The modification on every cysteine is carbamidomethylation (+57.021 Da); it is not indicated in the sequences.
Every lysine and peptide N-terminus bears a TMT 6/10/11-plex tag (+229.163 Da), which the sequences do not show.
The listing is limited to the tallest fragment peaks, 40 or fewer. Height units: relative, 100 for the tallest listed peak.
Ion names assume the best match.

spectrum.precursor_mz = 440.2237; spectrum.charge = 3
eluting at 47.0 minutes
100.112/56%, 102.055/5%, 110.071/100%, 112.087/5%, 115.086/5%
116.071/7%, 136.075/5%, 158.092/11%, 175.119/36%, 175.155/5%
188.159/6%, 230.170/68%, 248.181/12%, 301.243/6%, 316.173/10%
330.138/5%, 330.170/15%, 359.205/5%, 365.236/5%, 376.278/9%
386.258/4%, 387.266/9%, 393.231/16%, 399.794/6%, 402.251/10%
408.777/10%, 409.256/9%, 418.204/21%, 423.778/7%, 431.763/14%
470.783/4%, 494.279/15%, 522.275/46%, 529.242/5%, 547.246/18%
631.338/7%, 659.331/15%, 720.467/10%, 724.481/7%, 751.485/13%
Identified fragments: 175.119 -> y1 +R | 418.204 -> y4 +AGD | 547.246 -> y5 +E | 393.231 -> b1 +Y | 522.275 -> b2 +E | 659.331 -> b3 +H | 330.170 -> b3²⁺ | 158.092 -> y1-NH3 | 330.138 -> y3-NH3 | 365.236 -> a1 | 494.279 -> a2 | 631.338 -> a3 | 102.055 -> immonium E | 110.071 -> immonium H | 112.087 -> immonium R-NH3 | 136.075 -> immonium Y | 230.170 -> intact tag
Sequences that fit:
#1 YEHLEAGDR | 99%
Calculated mass: 1317.6516 Da | Mass error: -1.8 ppm | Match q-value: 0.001

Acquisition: Organism of origin: Felis catus. Conditions of this sample: material: serum. Proteins were subjected to digestion with trypsin. The experiment used Q Exactive as its mass spectrometer.